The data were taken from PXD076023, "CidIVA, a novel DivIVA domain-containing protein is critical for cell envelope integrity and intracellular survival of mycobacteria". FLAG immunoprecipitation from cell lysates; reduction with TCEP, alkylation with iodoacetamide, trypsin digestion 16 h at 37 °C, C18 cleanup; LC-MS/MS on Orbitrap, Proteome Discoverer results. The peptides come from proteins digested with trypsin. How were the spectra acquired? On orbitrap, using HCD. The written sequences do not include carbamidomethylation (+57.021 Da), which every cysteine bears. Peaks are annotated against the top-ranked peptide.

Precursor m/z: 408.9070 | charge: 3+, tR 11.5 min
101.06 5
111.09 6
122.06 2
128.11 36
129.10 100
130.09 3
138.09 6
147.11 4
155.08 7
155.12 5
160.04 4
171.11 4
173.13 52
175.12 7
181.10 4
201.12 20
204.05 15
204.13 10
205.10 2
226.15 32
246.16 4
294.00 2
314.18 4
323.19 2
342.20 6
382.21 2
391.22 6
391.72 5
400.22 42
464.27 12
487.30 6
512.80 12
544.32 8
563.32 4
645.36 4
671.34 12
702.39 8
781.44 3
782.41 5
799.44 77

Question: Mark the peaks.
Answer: 147.11 = y1 +K | 487.30 = y4 +PSR | 544.32 = y5 +G | 645.36 = y6 +T | 323.19 = y6++ | 702.39 = y7 +G | 799.44 = y8 +P | 400.22 = y8++ | 464.27 = y9++ +K | 512.80 = y10++ +P | 342.20 = y10+++ | 563.32 = y11++ +T | 201.12 = b2 +VT | 129.10 = y1-H2O | 130.09 = y1-NH3 | 314.18 = y6-H2O++ | 782.41 = y8-NH3 | 391.22 = y8-H2O++ | 173.13 = a2 | 155.08 = int(PG) | 226.15 = int(PK)

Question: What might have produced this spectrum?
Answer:
1) VTPKPGTGPSRK (99%)